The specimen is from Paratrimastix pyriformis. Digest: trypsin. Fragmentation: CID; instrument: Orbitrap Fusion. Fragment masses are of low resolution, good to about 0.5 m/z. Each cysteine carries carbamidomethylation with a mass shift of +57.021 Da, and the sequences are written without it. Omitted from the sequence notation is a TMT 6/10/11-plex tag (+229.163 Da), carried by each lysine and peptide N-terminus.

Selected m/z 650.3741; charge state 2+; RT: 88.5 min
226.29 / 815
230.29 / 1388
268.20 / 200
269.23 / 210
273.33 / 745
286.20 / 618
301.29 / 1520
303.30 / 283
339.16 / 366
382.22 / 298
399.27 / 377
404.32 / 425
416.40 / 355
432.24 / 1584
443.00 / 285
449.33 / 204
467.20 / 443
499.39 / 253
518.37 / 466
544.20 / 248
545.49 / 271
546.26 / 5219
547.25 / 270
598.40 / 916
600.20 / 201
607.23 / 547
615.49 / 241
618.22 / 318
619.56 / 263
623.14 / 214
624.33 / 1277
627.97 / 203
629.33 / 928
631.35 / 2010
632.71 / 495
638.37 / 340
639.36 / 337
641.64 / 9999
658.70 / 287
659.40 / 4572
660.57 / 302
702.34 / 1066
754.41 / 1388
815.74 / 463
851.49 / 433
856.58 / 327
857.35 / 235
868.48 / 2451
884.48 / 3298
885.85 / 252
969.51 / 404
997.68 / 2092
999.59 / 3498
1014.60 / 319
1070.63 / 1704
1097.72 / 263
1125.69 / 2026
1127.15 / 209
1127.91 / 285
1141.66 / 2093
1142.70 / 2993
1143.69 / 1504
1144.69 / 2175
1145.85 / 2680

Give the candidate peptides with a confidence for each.
AMNLPQLQR (confidence 99%)

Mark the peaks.
273.33 is a1, 286.20 is y2-NH3, 301.29 is b1, 303.30 is y2, 399.27 is y3-NH3, 404.32 is a2, 416.40 is y3, 432.24 is b2, 518.37 is a3, 546.26 is b3, 547.25 is b3 iso1, 624.33 is y5-NH3, 641.64 is precursor-H2O(2+), 659.40 is b4, 660.57 is b4 iso1, 754.41 is y6, 851.49 is y7-NH3, 868.48 is y7, 884.48 is b6, 997.68 is b7, 999.59 is y8, 1125.69 is b8

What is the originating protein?
SNF7 family protein (PAPYR_4146, A0ABQ8UN83), residues 116 to 124.